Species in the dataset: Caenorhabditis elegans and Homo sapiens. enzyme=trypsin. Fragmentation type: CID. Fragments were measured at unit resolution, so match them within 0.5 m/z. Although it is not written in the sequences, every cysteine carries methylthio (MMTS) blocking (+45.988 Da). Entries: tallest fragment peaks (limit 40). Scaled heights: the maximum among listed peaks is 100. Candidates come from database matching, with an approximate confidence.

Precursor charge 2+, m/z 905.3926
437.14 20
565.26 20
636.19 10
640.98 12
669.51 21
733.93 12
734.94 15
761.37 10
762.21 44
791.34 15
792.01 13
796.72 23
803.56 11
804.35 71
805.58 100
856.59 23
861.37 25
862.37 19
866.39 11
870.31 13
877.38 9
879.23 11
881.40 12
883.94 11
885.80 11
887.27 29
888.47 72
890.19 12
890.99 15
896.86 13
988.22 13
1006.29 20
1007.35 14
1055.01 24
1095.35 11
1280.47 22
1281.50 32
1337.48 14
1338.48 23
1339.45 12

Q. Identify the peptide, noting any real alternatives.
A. DLDEGPECTPAAQYVR
Estimated probability: 99%

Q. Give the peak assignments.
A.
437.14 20 y3
565.26 20 y4
636.19 10 y5
640.98 12 y11++
669.51 21 y12++
733.93 12 y13++
734.94 15 n/a
761.37 10 n/a
762.21 44 n/a
791.34 15 y14++
792.01 13 n/a
796.72 23 n/a
803.56 11 n/a
804.35 71 y7
805.58 100 n/a
856.59 23 n/a
861.37 25 n/a
862.37 19 n/a
866.39 11 n/a
870.31 13 n/a
877.38 9 n/a
879.23 11 n/a
881.40 12 n/a
883.94 11 n/a
885.80 11 n/a
887.27 29 b8-H2O
888.47 72 n/a
890.19 12 n/a
890.99 15 n/a
896.86 13 n/a
988.22 13 b9-H2O
1006.29 20 b9
1007.35 14 b9 isotope
1055.01 24 n/a
1095.35 11 n/a
1280.47 22 y11
1281.50 32 n/a
1337.48 14 y12
1338.48 23 n/a
1339.45 12 n/a

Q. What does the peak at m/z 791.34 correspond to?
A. m/z 791.34: y14++, the last 14 residues (DEGPECTPAAQYVR), charge 2+.

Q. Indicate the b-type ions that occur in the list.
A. b9.

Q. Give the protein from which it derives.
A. Desmocollin-3 (DSC3, Q14574, Homo sapiens), residues 464 to 479.

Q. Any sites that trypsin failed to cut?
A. No.